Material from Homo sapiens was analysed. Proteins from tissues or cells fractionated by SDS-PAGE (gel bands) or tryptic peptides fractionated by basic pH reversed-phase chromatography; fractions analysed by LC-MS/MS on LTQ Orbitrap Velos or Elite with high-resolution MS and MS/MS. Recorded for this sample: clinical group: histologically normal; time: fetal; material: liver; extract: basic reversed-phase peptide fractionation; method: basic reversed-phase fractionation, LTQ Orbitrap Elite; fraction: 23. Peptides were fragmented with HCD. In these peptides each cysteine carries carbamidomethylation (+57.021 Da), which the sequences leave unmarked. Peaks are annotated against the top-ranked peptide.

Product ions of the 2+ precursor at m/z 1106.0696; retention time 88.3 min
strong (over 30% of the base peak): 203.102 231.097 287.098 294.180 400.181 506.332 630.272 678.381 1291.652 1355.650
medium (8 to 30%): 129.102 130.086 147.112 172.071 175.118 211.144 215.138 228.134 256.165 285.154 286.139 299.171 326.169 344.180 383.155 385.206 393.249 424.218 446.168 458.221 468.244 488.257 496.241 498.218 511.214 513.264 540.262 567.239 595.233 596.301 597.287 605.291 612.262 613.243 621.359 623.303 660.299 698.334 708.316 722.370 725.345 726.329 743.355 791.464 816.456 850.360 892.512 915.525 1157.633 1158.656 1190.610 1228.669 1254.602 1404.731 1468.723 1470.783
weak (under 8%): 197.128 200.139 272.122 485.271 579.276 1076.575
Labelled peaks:
  147.112 y_1+ +K
  294.180 y_2+ +F
  393.249 y_3+ +V
  506.332 y_4+ +I
  621.359 y_5+ +D
  678.381 y_6+ +G
  791.464 y_7+ +L
  892.512 y_8+ +T
  231.097 b_2+ +TE
  344.180 b_3+ +L
  458.221 b_4+ +N
  630.272 b_6+ +GD
  743.355 b_7+ +I
  129.102 y_1-H2O+
  130.086 y_1-NH3+
  326.169 b_3-H2O+
  498.218 b_5-NH3+
  612.262 b_6-H2O+
  613.243 b_6-NH3+
  725.345 b_7-H2O+
  726.329 b_7-NH3+
  203.102 a_2+
  172.071 internal-NG
  197.128 internal-IT-H2O
  200.139 internal-LN-CO
  215.138 internal-IT
  228.134 internal-LN
  285.154 internal-LNG
  286.139 internal-GDI
  287.098 internal-NGD
  385.206 internal-GDIV
  400.181 internal-LNGD
Peptide: TELNGDIITNTM(ox)TLGDIVFK (prob. 99%)
Calculated monoisotopic mass: 2210.1141 Da
Intensity explained: 57%
Bonds covered: 13 of 19
From protein: Fatty acid-binding protein, liver (FABP1, P07148)
Location: 102-121
Taxon: Homo sapiens
Residues whose order the peaks leave open: T1-E2, G5-D6, I8-M12